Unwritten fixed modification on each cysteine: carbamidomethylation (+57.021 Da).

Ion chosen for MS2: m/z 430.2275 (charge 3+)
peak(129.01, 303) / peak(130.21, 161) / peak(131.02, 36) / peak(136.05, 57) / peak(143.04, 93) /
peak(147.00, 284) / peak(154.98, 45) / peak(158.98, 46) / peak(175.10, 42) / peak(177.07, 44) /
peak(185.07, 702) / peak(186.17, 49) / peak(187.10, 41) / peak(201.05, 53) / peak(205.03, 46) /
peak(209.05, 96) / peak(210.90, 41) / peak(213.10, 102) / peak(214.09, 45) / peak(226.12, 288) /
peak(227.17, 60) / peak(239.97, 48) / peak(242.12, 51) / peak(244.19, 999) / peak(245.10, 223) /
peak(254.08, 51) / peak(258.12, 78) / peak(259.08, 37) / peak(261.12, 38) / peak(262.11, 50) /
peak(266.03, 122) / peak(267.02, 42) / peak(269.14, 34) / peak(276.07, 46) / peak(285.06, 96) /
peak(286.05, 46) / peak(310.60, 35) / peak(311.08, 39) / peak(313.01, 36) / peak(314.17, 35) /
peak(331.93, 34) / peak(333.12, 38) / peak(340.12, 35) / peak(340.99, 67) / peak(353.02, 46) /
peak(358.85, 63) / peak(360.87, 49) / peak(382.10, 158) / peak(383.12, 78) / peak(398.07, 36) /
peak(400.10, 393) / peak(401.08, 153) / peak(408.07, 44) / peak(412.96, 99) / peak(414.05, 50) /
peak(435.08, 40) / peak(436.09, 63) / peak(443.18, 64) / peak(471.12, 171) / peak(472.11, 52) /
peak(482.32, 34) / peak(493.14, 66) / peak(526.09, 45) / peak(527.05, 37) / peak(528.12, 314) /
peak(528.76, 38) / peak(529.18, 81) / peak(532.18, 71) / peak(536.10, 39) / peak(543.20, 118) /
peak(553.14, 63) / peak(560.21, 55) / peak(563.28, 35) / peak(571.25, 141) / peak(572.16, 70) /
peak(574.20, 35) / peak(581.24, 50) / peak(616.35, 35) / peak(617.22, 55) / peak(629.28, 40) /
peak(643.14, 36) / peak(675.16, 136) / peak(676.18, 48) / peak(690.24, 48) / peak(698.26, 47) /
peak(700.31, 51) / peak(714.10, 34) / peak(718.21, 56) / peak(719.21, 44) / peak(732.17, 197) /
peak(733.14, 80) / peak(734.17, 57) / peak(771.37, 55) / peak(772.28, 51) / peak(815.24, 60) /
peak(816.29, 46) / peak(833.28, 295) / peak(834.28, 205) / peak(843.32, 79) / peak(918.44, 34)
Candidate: VITGFGAHFDPK
Probability correct: 99%
Mods: none | Explained intensity: 29% | Bond coverage: 5 of 11 | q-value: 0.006 | From protein: YcaO domain-containing protein (Tery_2355, Q112J9) | Residues: 614-625 | Protein's organism: Trichodesmium erythraeum | Stretches of unproven order: V1-I2, T3-G4, G6-D10
Peaks accounted for:
mz,ion
129.01,y1-H2O
147.00,y1
185.07,a2
213.10,b2
226.12,y2-H2O
244.19,y2
771.37,y7
918.44,y8

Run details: The sample was obtained from Trichodesmium erythraeum IMS101. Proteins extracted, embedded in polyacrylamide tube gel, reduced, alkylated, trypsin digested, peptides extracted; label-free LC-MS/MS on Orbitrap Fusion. The sample: strain: IMS101. Cleavage enzyme: trypsin. Acquisition instrument: Orbitrap Fusion. Fragments were measured at unit resolution, so match them within 0.5 m/z.